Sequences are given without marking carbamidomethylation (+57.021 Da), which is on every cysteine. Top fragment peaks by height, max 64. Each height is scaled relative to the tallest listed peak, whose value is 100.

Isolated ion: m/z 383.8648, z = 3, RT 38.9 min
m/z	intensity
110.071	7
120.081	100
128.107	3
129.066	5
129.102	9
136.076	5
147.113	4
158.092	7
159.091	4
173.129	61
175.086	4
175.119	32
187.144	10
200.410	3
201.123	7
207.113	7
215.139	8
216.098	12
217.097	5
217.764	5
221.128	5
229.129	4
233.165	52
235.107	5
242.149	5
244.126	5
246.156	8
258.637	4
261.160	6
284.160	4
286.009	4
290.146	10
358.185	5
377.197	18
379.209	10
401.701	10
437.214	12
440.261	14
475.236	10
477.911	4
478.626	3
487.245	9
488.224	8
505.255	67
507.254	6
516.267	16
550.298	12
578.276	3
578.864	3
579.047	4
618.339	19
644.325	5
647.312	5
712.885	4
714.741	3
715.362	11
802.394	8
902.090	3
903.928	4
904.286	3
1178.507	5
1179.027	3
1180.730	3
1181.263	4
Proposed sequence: TVFSAQHGFR [near certain, 99%]
Mods: none
Elemental formula: C52H76N16O14
Error: -0.1 ppm
Matched intensity: 44%
Bonds covered: 7 of 9
Organism: Phaffia rhodozyma
Observed mass: 1148.573 Da
What each peak is: imm H = 110.071; imm F = 120.081; y1-NH3+ = 158.092; a2+ = 173.129; y1+ = 175.119; b2+ = 201.123; int FS-CO = 207.113; int FS-H2O = 217.097; int FS = 235.107; y4++ = 258.637; y6++ = 358.185; y3+ = 379.209; y7++ = 401.701; y8++ = 475.236; y4+ = 516.267; y5+ = 644.325; y6+ = 715.362; y7+ = 802.394

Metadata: Sample origin: Phaffia rhodozyma. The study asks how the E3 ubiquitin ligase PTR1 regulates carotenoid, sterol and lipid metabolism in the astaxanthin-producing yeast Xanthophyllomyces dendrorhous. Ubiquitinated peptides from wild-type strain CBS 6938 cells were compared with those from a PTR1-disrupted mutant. The sample: strain: CBS 6938; genotype: wild type; material: cells; time: 12 h culture; extract: K-ε-GG ubiquitin remnant peptide enrichment. Enzymatic digestion was performed using trypsin. The peptide ions were fragmented by HCD; the mass spectrometer was Q Exactive HF-X.